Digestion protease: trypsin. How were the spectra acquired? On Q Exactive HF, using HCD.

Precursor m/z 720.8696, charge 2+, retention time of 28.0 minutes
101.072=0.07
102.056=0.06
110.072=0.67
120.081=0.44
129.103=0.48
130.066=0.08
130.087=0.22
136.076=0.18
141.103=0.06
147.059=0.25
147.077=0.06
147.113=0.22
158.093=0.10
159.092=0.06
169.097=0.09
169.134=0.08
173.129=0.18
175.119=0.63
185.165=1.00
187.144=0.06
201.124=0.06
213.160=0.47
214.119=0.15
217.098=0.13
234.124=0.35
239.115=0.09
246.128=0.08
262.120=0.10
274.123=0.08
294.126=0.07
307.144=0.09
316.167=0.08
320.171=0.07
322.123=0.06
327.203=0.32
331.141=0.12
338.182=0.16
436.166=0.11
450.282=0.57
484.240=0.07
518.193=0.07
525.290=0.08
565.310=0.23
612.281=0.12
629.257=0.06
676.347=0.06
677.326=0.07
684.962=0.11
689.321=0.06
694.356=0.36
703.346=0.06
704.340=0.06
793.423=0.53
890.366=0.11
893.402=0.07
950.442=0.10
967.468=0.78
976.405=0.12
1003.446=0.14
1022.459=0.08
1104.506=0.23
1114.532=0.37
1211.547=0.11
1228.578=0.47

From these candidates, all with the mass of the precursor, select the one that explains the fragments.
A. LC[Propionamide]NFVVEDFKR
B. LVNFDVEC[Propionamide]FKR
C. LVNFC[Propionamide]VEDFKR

C = LVNFC[Propionamide]VEDFKR. b and y ions matched: 5 for A, 8 for B and 11 for C.

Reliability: good
Annotated peaks:
ion	m/z
immonium E	102.06
immonium F	120.08
y1-NH3	158.09
y1	175.12
a2	185.17
b2	213.16
internal VN	214.12
internal NF-CO	234.12
internal C[Propionamide]V-CO	246.13
internal NF	262.12
internal C[Propionamide]V	274.12
internal FC[Propionamide]-CO	294.13
internal FC[Propionamide]	322.12
b3	327.20
internal NFC[Propionamide]	436.17
y3	450.28
y7²⁺	484.24
internal C[Propionamide]VED	518.19
y4	565.31
y5-H2O	676.35
y5-NH3	677.33
y5	694.36
y6	793.42
y7-NH3	950.44
y7	967.47
y8	1114.53
y9-NH3	1211.55
y9	1228.58